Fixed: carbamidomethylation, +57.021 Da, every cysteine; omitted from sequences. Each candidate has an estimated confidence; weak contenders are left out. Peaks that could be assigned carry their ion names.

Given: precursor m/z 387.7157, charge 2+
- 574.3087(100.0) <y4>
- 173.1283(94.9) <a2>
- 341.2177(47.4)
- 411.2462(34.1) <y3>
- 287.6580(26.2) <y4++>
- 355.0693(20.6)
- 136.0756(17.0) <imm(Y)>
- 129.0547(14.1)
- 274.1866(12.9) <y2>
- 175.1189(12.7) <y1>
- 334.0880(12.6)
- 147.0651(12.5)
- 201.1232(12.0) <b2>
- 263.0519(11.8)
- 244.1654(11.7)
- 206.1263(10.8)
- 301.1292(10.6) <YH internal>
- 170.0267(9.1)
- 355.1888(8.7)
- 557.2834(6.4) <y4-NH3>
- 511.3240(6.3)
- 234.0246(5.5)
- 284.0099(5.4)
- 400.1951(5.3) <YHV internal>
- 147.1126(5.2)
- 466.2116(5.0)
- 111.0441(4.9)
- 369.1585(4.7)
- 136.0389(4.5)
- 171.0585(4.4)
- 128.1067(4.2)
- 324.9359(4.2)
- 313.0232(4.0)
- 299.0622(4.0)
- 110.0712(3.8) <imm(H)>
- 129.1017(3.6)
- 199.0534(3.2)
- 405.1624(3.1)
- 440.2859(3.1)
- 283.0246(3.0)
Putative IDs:
1. SIYHVR	fairly confident
PTMs: none | Calculated mass: 773.4184 Da | Explained intensity: 59% | Taxon: Homo sapiens | Order not shown by the fragments: S1-I2

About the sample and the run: Organism: Homo sapiens. Digested with trypsin. Fragmentation = HCD.